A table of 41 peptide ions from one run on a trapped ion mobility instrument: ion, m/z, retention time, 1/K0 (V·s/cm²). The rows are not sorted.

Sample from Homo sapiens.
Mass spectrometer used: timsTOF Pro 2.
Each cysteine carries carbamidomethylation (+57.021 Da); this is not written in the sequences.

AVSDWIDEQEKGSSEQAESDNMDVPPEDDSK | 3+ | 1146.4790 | 65.8 min | 1.104
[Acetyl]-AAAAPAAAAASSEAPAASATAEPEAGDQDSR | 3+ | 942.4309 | 61.4 min | 1.193
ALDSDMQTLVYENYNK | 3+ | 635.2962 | 71.2 min | 0.918
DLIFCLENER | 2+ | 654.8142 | 77.1 min | 0.958
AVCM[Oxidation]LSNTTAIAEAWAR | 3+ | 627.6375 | 74.2 min | 0.956
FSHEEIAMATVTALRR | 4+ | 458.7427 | 60.7 min | 0.819
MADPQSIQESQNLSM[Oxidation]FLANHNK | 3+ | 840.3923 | 69.2 min | 1.035
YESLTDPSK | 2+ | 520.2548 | 36.2 min | 0.885
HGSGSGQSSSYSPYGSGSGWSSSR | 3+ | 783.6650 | 39.4 min | 0.933
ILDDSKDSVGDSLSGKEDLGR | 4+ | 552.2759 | 53.1 min | 0.913
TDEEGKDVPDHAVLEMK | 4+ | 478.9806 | 46.8 min | 0.869
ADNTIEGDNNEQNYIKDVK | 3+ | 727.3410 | 50.3 min | 0.948
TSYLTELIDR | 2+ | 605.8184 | 73.8 min | 0.956
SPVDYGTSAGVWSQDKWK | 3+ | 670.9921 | 62.0 min | 0.981
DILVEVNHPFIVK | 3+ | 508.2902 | 75.0 min | 0.861
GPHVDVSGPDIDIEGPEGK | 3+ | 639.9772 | 60.8 min | 0.858
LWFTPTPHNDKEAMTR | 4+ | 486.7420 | 54.5 min | 0.870
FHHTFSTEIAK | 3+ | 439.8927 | 32.6 min | 0.843
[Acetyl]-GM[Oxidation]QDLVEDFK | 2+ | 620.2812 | 83.6 min | 0.940
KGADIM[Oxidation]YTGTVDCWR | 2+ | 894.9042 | 55.1 min | 1.108
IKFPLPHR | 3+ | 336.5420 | 43.6 min | 0.706
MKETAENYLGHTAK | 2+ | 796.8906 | 30.9 min | 1.119
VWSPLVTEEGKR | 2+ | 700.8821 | 53.0 min | 1.038
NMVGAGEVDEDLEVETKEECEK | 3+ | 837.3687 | 60.6 min | 1.045
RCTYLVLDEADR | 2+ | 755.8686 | 53.6 min | 1.046
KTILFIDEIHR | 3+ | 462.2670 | 59.3 min | 0.790
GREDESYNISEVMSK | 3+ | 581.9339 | 54.0 min | 0.818
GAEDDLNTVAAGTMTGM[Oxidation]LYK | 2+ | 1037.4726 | 70.1 min | 1.194
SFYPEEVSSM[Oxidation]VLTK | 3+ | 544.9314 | 69.9 min | 0.874
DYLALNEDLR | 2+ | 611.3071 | 65.4 min | 0.938
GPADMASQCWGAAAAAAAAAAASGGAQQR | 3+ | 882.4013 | 84.1 min | 1.165
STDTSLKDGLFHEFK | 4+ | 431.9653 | 60.2 min | 0.799
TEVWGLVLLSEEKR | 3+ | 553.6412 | 81.1 min | 0.895
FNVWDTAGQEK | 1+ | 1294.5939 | 58.2 min | 1.422
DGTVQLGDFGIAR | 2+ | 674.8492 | 73.4 min | 0.986
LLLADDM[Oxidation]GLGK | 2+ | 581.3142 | 60.0 min | 0.934
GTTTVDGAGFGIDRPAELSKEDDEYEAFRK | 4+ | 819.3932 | 64.5 min | 1.048
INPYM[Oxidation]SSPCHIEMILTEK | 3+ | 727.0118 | 70.2 min | 0.915
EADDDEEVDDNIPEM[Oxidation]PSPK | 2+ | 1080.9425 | 52.6 min | 1.192
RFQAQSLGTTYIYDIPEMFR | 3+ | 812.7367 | 91.4 min | 0.950
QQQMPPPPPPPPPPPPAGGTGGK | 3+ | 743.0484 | 54.9 min | 1.057